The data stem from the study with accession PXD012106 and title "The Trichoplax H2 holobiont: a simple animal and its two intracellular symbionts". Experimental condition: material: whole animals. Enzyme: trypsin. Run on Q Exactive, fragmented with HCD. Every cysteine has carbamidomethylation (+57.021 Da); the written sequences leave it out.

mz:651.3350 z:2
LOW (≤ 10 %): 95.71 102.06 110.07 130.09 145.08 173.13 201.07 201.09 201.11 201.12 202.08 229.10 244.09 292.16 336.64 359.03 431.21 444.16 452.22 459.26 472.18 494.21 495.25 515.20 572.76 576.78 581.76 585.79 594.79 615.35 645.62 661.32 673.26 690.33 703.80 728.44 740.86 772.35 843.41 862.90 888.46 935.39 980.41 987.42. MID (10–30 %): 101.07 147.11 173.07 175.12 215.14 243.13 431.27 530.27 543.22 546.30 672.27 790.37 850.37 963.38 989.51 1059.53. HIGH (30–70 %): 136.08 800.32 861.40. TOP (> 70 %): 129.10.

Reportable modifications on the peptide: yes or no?
No, none.

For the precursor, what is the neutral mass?
Neutral mass: 1300.655 Da; formula: (m/z − 1.00728) × 2.

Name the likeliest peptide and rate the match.
1. IEGNCIRPTNK (0.99)

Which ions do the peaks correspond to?
ion	m/z
y1-H2O	129.10
a2	215.14
b2	243.13
y9++	530.27
y9	1059.53
y1	147.11
E immonium	102.06
b7	843.41
y10++	594.79
y1-NH3	130.09
y7	888.46
y10-H2O++	585.79
y4	459.26
y6	728.44
y5	615.35